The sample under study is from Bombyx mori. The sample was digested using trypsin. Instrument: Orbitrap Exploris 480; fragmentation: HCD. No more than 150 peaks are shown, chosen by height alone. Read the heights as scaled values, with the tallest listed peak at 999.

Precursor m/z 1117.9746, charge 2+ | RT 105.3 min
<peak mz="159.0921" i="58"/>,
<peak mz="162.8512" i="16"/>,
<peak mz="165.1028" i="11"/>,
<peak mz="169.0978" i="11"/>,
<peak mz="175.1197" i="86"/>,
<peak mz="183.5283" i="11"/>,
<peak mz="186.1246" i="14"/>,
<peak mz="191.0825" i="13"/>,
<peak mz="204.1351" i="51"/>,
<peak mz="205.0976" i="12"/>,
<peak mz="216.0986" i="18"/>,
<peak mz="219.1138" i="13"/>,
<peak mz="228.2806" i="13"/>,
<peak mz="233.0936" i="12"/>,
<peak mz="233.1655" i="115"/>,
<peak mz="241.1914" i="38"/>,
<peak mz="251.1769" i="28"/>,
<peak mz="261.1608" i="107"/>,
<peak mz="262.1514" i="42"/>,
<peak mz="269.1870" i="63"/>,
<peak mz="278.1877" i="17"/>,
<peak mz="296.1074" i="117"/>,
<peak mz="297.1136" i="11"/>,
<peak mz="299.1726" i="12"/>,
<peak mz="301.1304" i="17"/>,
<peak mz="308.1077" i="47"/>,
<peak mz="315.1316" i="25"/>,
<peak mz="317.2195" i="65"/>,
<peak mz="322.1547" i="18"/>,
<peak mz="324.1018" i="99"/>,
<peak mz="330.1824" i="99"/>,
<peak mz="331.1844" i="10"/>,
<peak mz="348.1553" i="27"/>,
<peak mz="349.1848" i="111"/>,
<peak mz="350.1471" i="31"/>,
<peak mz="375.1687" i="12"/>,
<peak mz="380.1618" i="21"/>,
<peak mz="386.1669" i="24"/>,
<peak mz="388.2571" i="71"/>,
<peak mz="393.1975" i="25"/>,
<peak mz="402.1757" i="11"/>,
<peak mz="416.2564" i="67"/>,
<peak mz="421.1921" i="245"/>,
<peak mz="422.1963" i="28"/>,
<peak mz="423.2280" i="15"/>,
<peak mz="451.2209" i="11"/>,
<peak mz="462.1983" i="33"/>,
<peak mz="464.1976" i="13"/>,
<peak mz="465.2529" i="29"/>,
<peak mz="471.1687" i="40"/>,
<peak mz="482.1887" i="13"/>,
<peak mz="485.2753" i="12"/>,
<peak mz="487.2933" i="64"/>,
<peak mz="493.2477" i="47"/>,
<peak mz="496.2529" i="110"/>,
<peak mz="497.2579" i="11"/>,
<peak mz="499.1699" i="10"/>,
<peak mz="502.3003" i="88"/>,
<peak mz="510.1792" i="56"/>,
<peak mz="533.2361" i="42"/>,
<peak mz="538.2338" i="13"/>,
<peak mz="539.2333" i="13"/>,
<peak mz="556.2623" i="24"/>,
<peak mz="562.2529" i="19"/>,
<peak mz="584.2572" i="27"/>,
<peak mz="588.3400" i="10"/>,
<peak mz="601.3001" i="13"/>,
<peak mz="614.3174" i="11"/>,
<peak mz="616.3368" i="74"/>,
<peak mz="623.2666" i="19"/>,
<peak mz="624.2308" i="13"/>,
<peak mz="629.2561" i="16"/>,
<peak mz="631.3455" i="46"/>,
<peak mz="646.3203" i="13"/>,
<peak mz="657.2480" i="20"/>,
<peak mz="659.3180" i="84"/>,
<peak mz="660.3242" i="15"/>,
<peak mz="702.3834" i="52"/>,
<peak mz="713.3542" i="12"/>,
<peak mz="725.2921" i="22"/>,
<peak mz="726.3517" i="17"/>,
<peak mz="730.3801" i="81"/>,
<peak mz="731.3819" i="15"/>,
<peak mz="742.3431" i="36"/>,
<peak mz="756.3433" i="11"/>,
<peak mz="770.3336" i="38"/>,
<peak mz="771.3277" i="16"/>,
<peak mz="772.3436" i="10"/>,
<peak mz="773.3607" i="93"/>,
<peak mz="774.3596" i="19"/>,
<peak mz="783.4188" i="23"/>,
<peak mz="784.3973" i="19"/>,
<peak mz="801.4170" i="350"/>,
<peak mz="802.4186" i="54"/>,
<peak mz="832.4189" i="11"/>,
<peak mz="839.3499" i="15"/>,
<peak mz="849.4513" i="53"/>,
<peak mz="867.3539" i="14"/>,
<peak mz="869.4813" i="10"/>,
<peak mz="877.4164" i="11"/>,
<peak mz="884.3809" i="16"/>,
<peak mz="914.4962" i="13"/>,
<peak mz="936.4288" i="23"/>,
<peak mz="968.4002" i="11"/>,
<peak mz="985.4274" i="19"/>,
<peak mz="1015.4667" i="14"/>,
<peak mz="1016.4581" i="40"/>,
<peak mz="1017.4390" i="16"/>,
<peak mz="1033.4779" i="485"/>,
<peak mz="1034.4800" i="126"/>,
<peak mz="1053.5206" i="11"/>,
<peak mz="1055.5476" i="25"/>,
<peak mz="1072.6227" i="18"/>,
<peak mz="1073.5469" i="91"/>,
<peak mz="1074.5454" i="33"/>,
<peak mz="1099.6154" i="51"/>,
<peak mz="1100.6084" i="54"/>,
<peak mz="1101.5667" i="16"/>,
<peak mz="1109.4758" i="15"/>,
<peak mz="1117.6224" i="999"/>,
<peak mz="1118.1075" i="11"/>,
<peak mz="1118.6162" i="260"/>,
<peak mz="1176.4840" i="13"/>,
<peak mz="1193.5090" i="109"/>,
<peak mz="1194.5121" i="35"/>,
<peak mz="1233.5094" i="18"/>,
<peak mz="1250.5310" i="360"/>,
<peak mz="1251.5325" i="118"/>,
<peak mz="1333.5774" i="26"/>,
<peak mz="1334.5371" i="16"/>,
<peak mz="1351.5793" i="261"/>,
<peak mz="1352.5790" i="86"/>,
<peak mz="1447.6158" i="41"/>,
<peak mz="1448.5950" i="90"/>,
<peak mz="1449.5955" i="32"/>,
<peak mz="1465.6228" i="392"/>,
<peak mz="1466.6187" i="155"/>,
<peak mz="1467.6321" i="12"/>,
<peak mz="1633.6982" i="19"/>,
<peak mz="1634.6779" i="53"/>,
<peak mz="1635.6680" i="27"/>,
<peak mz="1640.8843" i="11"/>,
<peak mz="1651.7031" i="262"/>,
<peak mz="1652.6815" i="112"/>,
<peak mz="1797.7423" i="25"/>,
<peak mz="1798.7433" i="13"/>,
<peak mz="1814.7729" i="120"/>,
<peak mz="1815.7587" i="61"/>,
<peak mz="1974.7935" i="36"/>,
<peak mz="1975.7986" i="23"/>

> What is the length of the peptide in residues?
Number of residues: 17.

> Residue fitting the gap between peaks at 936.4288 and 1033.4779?
gap=97.0491; residue=proline (P); residue mass=97.0528

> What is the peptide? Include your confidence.
1) LFC[Carbamidomethyl]YWNTGC[Carbamidomethyl]PYNYFSSR (near certain, 99%)

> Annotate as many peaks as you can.
1033.4779 y8+
1465.6228 y12+
1250.5310 y10+
1651.7031 y13+
1351.5793 y11+
421.1921 b3+
1466.6187 y12+ M+1
1034.4800 y8+ M+1
1814.7729 y14+
1251.5325 y10+ M+1
296.1074 internal-C[Carbamidomethyl]Y-CO
233.1655 a2+
349.1848 y3+
496.2529 y4+
1193.5090 y9+
261.1608 b2+
324.1018 internal-C[Carbamidomethyl]Y
773.3607 y6+
1448.5950 y12-NH3+
175.1197 y1+
1352.5790 y11+ M+1
659.3180 y5+
159.0921 Imm-W
510.1792 internal-C[Carbamidomethyl]YW
1634.6779 y13-NH3+
308.1077 internal-FC[Carbamidomethyl]
262.1514 y2+
1447.6158 y12-H2O+
1016.4581 y8-NH3+
471.1687 internal-FC[Carbamidomethyl]Y
770.3336 b5+
1974.7935 y15+
742.3431 a5+
1194.5121 y9+ M+1
1449.5955 y12-NH3+ M+1
422.1963 b3+ M+1
1635.6680 y13-NH3+ M+1
584.2572 b4+
1333.5774 y11-H2O+
393.1975 a3+
1797.7423 y14-NH3+
556.2623 a4+
1975.7986 y15+ M+1
936.4288 y7+
657.2480 internal-FC[Carbamidomethyl]YW
1633.6982 y13-H2O+
985.4274 b7+
774.3596 y6+ M+1
1233.5094 y10-NH3+
216.0986 internal-NT
301.1304 internal-WN
884.3809 b6+
660.3242 y5+ M+1
1109.4758 prec-NH3++
1015.4667 y8-H2O+
867.3539 b6-NH3+
538.2338 internal-PYNY
464.1976 internal-YWN
1176.4840 y9-NH3+
1798.7433 y14-NH3+ M+1
624.2308 internal-C[Carbamidomethyl]YWN
375.1687 internal-PYN
1467.6321 y12+ M+2
297.1136 internal-C[Carbamidomethyl]Y-CO M+1
968.4002 b7-NH3+
402.1757 internal-WNT
497.2579 y4+ M+1

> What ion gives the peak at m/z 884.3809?
The ion b6+ gives the peak at m/z 884.3809; it corresponds to the first 6 residues (LFCYWN), charge 1+.

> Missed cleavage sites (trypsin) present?
No missed sites.

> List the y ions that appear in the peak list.
y1, y2, y3, y4, y5, y6, y7, y8, y9, y10, y11, y12, y13, y14 and y15.

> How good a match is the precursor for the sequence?
Taking 1117.9748 as the calculated m/z, the error equals -0.1 ppm.